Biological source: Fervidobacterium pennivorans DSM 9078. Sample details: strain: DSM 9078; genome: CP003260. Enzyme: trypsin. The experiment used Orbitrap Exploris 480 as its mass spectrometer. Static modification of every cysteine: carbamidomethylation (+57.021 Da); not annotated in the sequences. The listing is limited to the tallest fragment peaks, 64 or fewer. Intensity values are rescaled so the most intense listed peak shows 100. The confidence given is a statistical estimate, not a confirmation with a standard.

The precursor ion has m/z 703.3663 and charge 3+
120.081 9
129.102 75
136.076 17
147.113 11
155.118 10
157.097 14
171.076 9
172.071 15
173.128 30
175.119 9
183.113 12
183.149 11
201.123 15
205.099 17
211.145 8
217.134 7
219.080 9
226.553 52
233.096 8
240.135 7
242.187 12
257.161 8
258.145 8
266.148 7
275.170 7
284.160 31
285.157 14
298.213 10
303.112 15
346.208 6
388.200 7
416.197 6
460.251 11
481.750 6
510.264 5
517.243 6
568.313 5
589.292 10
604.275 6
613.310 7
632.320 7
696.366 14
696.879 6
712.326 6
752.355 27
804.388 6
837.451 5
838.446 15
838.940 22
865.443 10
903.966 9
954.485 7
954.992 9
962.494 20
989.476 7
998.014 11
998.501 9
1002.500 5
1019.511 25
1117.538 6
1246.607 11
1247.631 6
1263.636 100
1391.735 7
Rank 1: LSTMGNLKPFGPLYENAQK, probability 99%
Calculated mass: 2107.0772 Da; Error: -0.1 ppm; Intensity explained: 77%; Cleavages seen: 16 of 18; Protein match: Glutamate dehydrogenase (Ferpe_1357, H9UD41); Protein's organism: Fervidobacterium pennivorans; Neutral mass: 2107.077 Da; Order not shown by the fragments: G5-N6, P9-F10
Assignments: Imm-F at 120.081 | y_1-H2O at 129.102 | Imm-Y at 136.076 | y_1 at 147.113 | internal GN at 172.071 | a_2 at 173.128 | b_2-H2O at 183.113 | internal PL-CO at 183.149 | b_2 at 201.123 | internal TM-CO at 205.099 | internal PL at 211.145 | internal TM at 233.096 | internal LK at 242.187 | y_2-H2O at 257.161 | y_2-NH3 at 258.145 | y_2 at 275.170 | b_3-H2O at 284.160 | internal GNL at 285.157 | internal MGN at 303.112 | y_3 at 346.208 | internal MGNL at 416.197 | y_4 at 460.251 | y_8^2 at 481.750 | y_9^2 at 510.264 | y_5 at 589.292 | b_6 at 604.275 | y_11^2 at 632.320 | y_12^2 at 696.366 | y_6 at 752.355 | y_15^2 at 838.446 | y_15^2 isotope at 838.940 | y_7 at 865.443 | y_16^2 at 903.966 | y_17^2 at 954.485 | y_17^2 isotope at 954.992 | y_8 at 962.494 | y_18-NH3^2 at 989.476 | y_18^2 at 998.014 | y_9-NH3 at 1002.500 | y_9 at 1019.511 | y_11-NH3 at 1246.607 | y_11 at 1263.636 | y_12 at 1391.735